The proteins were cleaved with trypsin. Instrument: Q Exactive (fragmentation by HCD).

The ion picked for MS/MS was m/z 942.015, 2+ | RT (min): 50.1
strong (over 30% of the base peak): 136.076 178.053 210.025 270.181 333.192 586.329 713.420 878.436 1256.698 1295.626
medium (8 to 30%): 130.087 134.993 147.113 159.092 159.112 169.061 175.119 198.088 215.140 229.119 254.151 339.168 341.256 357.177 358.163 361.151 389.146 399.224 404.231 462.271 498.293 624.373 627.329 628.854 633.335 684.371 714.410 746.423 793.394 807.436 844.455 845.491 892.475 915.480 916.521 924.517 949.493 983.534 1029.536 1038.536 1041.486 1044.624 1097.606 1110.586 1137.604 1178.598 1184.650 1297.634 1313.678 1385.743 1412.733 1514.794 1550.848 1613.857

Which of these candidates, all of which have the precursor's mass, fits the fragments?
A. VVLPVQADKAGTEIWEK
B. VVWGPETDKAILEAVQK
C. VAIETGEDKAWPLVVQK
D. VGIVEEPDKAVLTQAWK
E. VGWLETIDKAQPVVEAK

The answer is VGIVEEPDKAVLTQAWK, option D.

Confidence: 0.99
Peak labels: y1-17 = 130.087 | y1 = 147.113 | imm. W = 159.092 | int(LT) = 215.140 | int(VE) = 229.119 | b3 = 270.181 | y2 = 333.192 | int(VEE) = 358.163 | int(GIVE) = 399.224 | y3 = 404.231 | b5 = 498.293 | int(PDKAVL) = 624.373 | b6 = 627.329 | y11^2 = 628.854 | y5 = 633.335 | y12-18^2 = 684.371 | y6 = 746.423 | y14^2 = 807.436 | y7 = 845.491 | y16^2 = 892.475 | y8 = 916.521 | b9-18 = 949.493 | b10 = 1038.536 | y9 = 1044.624 | b11 = 1137.604 | y11 = 1256.698 | y12 = 1385.743 | y13 = 1514.794 | b15 = 1550.848 | y14 = 1613.857